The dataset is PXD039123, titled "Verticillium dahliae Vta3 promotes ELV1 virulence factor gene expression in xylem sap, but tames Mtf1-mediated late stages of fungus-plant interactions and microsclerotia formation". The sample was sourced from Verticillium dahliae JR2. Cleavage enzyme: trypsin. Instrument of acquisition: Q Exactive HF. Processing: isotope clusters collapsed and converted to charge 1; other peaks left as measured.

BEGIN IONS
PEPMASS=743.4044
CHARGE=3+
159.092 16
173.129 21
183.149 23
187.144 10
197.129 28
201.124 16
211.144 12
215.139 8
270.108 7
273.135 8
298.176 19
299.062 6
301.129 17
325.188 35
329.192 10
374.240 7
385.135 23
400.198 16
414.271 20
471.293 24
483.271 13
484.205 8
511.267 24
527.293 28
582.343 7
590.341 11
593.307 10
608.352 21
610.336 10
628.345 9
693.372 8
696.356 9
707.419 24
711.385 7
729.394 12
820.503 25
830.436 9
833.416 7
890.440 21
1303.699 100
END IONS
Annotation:
159.092 → W immonium
183.149 → PI-CO internal
187.144 → a2
197.129 → b2-H2O
211.144 → PI internal
215.139 → b2
270.108 → PGD internal
273.135 → NW-CO internal
298.176 → b3-H2O
301.129 → NW internal
325.188 → PIN internal
385.135 → PGDD internal
400.198 → NWV internal
414.271 → y4
484.205 → PGDDV internal
511.267 → PINW internal
608.352 → y5
610.336 → PINWV internal
693.372 → y13-NH3²⁺
707.419 → y6
820.503 → y7
1303.699 → y12
Possible sequences:
* ITTPINWVPGDDVIVH[+57.0215]PAVK, probability 25%
* ITTPINWVPGDDVIVHPAVK[+57.0215], probability 5%
* anything else, probability 70%
The fragments leave the site open.
Neutral mass: 2227.191 Da